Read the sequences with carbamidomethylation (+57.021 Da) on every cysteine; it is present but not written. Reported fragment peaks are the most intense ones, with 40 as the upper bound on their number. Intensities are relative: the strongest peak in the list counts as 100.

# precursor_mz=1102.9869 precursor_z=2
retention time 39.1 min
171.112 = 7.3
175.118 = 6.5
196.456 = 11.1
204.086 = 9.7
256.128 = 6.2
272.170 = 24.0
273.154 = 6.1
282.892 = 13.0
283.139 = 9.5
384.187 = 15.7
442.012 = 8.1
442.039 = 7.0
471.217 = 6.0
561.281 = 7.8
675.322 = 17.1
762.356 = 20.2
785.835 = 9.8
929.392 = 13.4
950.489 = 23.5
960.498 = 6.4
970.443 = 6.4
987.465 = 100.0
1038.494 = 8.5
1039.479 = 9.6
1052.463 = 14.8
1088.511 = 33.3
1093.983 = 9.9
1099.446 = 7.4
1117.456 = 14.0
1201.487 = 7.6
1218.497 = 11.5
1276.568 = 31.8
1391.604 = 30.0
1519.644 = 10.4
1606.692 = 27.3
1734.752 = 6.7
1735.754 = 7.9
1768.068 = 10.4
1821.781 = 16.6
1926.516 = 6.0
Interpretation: TPGQSQSQDGMTPQSGGGMTPR
Reliability: very strong, 99%
Also possible: nothing close
Modifications: none | Formula: C86H141N29O35S2 | Calculated monoisotopic mass: 2203.9586 Da | Precursor mass error: +0.3 ppm | Cleavages seen: 15 of 21 | Source protein: Cell division cycle 5-like protein (CDC5L, A0A671VPG4) | Protein positions: 416-437 | Taxon: Sparus aurata
Ions assigned:
171.112 = 7.3 (a2)
175.118 = 6.5 (y1)
196.456 = 11.1 (n/a)
204.086 = 9.7 (n/a)
256.128 = 6.2 (b3)
272.170 = 24.0 (y2)
273.154 = 6.1 (n/a)
282.892 = 13.0 (n/a)
283.139 = 9.5 (internal-PGQ)
384.187 = 15.7 (b4)
442.012 = 8.1 (n/a)
442.039 = 7.0 (n/a)
471.217 = 6.0 (b5)
561.281 = 7.8 (y5)
675.322 = 17.1 (y7)
762.356 = 20.2 (y8)
785.835 = 9.8 (n/a)
929.392 = 13.4 (b9)
950.489 = 23.5 (n/a)
960.498 = 6.4 (n/a)
970.443 = 6.4 (y10-NH3)
987.465 = 100.0 (y10)
1038.494 = 8.5 (n/a)
1039.479 = 9.6 (n/a)
1052.463 = 14.8 (y21^2+)
1088.511 = 33.3 (y11)
1093.983 = 9.9 (precursor-H2O^2+)
1099.446 = 7.4 (b11-H2O)
1117.456 = 14.0 (b11)
1201.487 = 7.6 (b12-NH3)
1218.497 = 11.5 (b12)
1276.568 = 31.8 (y13)
1391.604 = 30.0 (y14)
1519.644 = 10.4 (y15)
1606.692 = 27.3 (y16)
1734.752 = 6.7 (y17)
1735.754 = 7.9 (y17 iso1)
1768.068 = 10.4 (n/a)
1821.781 = 16.6 (y18)
1926.516 = 6.0 (n/a)

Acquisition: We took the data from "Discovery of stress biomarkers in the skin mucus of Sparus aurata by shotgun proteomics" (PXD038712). Species: Sparus aurata. Recorded for this sample: material: skin mucus; treatment: hypoxia. Digested with trypsin. Mass spectrometer used: Q Exactive.